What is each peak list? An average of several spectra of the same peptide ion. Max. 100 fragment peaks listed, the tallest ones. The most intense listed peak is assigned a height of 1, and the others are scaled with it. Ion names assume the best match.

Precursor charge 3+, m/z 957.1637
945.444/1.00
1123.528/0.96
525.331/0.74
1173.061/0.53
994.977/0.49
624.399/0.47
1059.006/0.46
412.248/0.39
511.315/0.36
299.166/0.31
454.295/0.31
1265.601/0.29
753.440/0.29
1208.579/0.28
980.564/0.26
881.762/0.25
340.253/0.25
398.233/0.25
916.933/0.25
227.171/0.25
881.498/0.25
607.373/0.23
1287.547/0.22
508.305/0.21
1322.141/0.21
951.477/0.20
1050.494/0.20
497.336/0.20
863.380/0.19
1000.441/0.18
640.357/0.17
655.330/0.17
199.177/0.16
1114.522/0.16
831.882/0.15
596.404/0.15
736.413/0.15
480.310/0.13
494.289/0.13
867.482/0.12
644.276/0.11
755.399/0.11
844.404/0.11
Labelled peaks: 945.444 = y18^2+ | 1123.528 = y21^2+ | 525.331 = b5 | 1173.061 = y22^2+ | 994.977 = y19^2+ | 624.399 = b6 | 1059.006 = y20^2+ | 412.248 = int ILNA | 299.166 = int LNA | 454.295 = b4 | 1265.601 = y24^2+ | 753.440 = b7 | 1208.579 = y23^2+ | 980.564 = b9 | 881.762 = y25^3+ | 340.253 = b3 | 398.233 = int LNAV | 916.933 = y17^2+ | 227.171 = b2 | 881.498 = b8 | 607.373 = b6-NH3 | 1287.547 = y12 | 508.305 = b5-NH3 | 1322.141 = y25^2+ | 951.477 = prec-NH3^3+ | 1050.494 = y20-NH3^2+ | 497.336 = a5 | 863.380 = y8 | 1000.441 = y9 | 199.177 = a2 | 1114.522 = y21-H2O^2+ | 831.882 = y15^2+ | 596.404 = a6 | 736.413 = b7-NH3 | 644.276 = y12^2+
Interpretation: IILNAVEQVGGIYLVTADHGNAEDMVK, probability 99%
Monoisotopic mass: 2868.4691 Da | Explained intensity: 89% | Cleavages seen: 13 of 26 | Residues whose order the peaks leave open: G11-I12, Y13-V15, T16-D18, G20-K27

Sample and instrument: The sample was obtained from Zea mays. Peptide fragmentation: CID.